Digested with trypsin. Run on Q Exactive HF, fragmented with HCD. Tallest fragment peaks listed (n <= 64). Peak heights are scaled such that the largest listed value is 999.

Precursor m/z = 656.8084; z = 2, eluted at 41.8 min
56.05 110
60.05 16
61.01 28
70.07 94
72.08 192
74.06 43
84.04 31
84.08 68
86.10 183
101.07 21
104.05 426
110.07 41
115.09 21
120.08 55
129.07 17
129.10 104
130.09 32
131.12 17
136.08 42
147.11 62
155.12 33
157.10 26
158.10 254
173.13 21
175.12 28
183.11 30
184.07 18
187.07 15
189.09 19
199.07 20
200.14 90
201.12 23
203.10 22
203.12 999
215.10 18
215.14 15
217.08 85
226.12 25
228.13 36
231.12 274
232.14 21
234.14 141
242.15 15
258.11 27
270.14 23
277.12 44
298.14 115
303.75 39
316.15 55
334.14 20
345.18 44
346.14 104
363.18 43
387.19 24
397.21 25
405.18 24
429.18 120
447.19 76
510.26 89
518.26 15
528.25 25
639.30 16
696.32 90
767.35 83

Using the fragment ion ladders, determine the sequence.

The precursor at m/z 656.8084, charge 2+, has a neutral mass of 1311.602 Da.

The y-ion series, read from the C-terminus, with a start of 19.018 (water plus a proton):
y1 147.11: +128.09 = K
y2 234.14: +87.03 = S
y3 363.18: +129.04 = E
y4 510.26: +147.08 = F
y5 639.30: +129.04 = E
y6 696.32: +57.02 = G
y7 767.35: +71.03 = A
Interval from the last y ion to the full peptide (MH+): 545.26 = a gap that this step does not resolve

b series, read from the N-terminus, starting from a proton (1.007):
b2 231.12: +230.11 = tentatively M + V, order unknown
b3 346.14: +115.02 = D
b4 447.19: +101.05 = T

b 447.19 plus y 767.35 differs from the neutral mass plus two protons by 99.08 = V

These singly charged ions give only part of the sequence: [230.11 Da]DTVAGEFESK.

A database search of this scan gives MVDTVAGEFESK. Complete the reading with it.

230.11: MV, 230.109 by calculation
Calculated mass 1311.602 Da; observed 1311.602 Da.

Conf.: 0.99
Peaks accounted for: y1 = 147.11; y2 = 234.14; y3 = 363.18; y4 = 510.26; y5 = 639.30; y6 = 696.32; y7 = 767.35; b2 = 231.12; b3 = 346.14; b4 = 447.19; y1-H2O = 129.10; y1-NH3 = 130.09; y3-H2O = 345.18; b4-H2O = 429.18; b5-H2O = 528.25; a2 = 203.12; int AG-CO = 101.07; int AG = 129.07; int TV-CO = 173.13; int TV-H2O = 183.11; int GE = 187.07; int DT-CO = 189.09; int DT-H2O = 199.07; int TV = 201.12; int VD = 215.10; int DT = 217.08; int VAG = 228.13; int AGE = 258.11; int EF = 277.12; int VDT-H2O = 298.14; int VDT = 316.15; int GEF = 334.14; int DTVA = 387.19; int AGEF = 405.18; S immonium = 60.05; V immonium = 72.08; T immonium = 74.06; E-H2O immonium = 84.04; K-NH3 immonium = 84.08; M immonium = 104.05; F immonium = 120.08